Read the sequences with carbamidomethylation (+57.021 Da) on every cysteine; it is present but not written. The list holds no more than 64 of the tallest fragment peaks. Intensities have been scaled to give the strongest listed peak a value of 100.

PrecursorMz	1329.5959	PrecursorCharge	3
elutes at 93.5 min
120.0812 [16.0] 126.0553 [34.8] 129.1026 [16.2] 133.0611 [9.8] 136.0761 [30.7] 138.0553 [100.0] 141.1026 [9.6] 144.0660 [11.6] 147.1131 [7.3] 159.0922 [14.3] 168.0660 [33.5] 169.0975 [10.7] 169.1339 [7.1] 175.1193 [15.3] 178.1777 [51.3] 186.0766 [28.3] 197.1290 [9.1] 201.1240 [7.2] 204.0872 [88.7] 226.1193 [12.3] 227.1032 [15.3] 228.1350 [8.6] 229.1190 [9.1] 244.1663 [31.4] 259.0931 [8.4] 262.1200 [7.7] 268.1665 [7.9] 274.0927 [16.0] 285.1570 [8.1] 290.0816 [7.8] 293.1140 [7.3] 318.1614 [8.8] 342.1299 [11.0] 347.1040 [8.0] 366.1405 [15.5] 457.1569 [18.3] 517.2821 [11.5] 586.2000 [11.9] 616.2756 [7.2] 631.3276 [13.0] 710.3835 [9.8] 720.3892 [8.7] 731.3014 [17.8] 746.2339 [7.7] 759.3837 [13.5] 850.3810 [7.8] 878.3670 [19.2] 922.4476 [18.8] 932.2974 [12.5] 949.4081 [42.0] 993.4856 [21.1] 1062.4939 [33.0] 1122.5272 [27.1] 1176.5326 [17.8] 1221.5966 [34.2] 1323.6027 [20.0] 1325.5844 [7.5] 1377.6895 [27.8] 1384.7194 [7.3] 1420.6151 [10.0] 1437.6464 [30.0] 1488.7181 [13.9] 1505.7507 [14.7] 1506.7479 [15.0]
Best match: YEVSHDFAINFNPEDDECEGIQGVVEAYQNCLPK [99%]
Mods: only the fixed ones
Formula: C173H252N44O61S2
Theoretical neutral mass: 3985.7411 Da
Error: +6.2 ppm
Matched intensity: 54%
Backbone bonds with an ion: 20 of 33
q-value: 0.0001
Source protein: Copine-7 (Cpne7, Q0VE82)
Taxon: Mus musculus
Neutral mass: 3985.766 Da
Labelled peaks:
120.0812  imm. F
129.1026  y1-H2O
136.0761  imm. Y
147.1131  y1
201.1240  EV-CO internal
227.1032  PE internal
228.1350  IN internal
229.1190  EV internal
244.1663  y2
262.1200  NF internal
285.1570  QGV internal
290.0816  EC internal
293.1140  b2
342.1299  PED internal
347.1040  CEG internal
457.1569  PEDD internal
517.2821  y4
586.2000  PEDDE internal
616.2756  b5
631.3276  y5
731.3014  b6
746.2339  PEDDEC internal
759.3837  y6
850.3810  a7
878.3670  b7
922.4476  y7
949.4081  b8
993.4856  y8
1062.4939  b9
1122.5272  y9
1176.5326  b10
1221.5966  y10
1323.6027  b11
1377.6895  y12
1420.6151  b12-NH3
1437.6464  b12
1488.7181  y13-NH3
1505.7507  y13
1506.7479  y13 M+1

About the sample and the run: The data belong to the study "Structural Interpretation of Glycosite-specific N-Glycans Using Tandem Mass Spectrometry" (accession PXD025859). Sample details: organism: Mus musculus; material: brain; treatment: untreated; extract: MAX glycopeptide enrichment. The protease here was trypsin. Run on Orbitrap Fusion Lumos, fragmented with HCD.